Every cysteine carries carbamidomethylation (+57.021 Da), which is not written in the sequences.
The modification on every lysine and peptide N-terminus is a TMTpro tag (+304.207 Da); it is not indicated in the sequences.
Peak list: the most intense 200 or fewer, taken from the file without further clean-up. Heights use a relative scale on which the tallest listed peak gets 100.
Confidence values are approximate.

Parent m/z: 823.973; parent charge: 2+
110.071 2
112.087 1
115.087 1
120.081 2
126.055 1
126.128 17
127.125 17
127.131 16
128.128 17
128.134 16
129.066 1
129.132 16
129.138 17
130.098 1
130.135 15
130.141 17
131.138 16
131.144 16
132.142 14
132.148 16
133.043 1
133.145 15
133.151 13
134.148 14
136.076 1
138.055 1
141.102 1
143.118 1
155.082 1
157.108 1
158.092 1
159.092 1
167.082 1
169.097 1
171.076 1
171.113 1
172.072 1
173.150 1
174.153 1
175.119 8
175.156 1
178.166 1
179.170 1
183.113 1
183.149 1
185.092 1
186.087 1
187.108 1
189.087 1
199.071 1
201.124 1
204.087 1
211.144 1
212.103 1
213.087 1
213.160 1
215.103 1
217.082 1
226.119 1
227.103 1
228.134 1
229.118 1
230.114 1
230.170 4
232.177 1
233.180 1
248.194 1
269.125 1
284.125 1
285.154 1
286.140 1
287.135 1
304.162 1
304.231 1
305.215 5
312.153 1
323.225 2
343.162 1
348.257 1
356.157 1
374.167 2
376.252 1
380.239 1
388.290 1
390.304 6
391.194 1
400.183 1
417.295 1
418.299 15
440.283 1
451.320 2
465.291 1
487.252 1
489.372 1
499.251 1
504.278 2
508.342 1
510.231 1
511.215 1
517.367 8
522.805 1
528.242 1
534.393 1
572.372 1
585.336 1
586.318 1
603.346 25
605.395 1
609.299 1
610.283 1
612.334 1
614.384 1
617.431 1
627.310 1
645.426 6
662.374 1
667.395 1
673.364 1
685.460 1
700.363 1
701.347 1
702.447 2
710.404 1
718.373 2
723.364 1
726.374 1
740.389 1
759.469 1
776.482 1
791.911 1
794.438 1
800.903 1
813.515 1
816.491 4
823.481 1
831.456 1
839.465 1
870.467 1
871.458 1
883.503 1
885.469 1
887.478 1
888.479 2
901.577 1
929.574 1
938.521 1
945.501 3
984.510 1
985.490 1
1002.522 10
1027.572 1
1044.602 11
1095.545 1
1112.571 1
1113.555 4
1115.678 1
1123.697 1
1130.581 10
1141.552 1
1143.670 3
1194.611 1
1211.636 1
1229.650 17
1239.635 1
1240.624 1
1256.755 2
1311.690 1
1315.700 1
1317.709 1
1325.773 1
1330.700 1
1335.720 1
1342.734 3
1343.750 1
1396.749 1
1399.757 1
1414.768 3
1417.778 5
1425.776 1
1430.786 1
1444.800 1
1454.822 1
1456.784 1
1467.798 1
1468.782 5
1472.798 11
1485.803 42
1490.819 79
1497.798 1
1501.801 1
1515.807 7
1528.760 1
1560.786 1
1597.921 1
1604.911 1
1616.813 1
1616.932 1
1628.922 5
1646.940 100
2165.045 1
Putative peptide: LVQGGGLDVLSER (confident)
Explained intensity: 70%
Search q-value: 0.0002
Neutral mass: 1645.931 Da
Residues whose order the peaks leave open: none
Fragment annotation: 1646.940 is precursor+, 603.346 is y5+, 126.128 is reporter, 130.141 is reporter, 1229.650 is y12+, 127.125 is reporter, 129.138 is reporter, 128.128 is reporter, 131.144 is reporter, 132.148 is reporter, 127.131 is reporter, 128.134 is reporter, 129.132 is reporter, 131.138 is reporter, 130.135 is reporter, 133.145 is reporter, 418.299 is b1+, 132.142 is reporter, 134.148 is reporter, 133.151 is reporter, 1044.602 is b8+, 1002.522 is y10+, 1130.581 is y11+, 175.119 is y1+, 517.367 is b2+, 645.426 is b3+, 390.304 is a1+, 305.215 is tag ion, 1113.555 is y11-NH3+, 816.491 is b6+, 1143.670 is b9+, 945.501 is y9+, 888.479 is y8+, 504.278 is y4+, 1256.755 is b10+, 702.447 is b4+, 718.373 is y6+, 374.167 is y3-NH3+, 1112.571 is y11-H2O+, 759.469 is b5+, 391.194 is y3+, 929.574 is b7+, 489.372 is a2+, 701.347 is y6-NH3+, 158.092 is y1-NH3+, 487.252 is y4-NH3+, 304.162 is y2+, 112.087 is immonium R-NH3, 1211.636 is y12-H2O+, 287.135 is y2-NH3+, 617.431 is a3+, 831.456 is y7+, 901.577 is a7+, 586.318 is y5-NH3+, 585.336 is y5-H2O+, 1027.572 is b8-NH3+, 1115.678 is a9+, 343.162 is internal-GGLD, 286.140 is internal-GLD, 157.108 is y1-H2O+, 228.134 is internal-GGL, 1454.822 is b12-H2O+, 1325.773 is b11-H2O+, 285.154 is internal-VQG, 985.490 is y10-NH3+, 984.510 is y10-H2O+, 871.458 is y8-NH3+, 172.072 is internal-GGG, 870.467 is y8-H2O+, 700.363 is y6-H2O+

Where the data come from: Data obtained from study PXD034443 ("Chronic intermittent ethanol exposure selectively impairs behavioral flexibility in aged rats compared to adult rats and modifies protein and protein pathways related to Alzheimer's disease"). The sample material stems from Rattus norvegicus. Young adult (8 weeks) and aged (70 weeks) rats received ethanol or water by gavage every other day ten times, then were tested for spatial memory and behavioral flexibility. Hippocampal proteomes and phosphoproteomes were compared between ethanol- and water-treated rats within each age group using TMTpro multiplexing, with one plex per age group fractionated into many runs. Sample details: material: hippocampus; time: young adult (8 weeks old at start); tmt mix: ethanol gavage and water gavage rats; fraction: 3. Peptides were produced with trypsin as the protease. Instrument used: Q Exactive HF.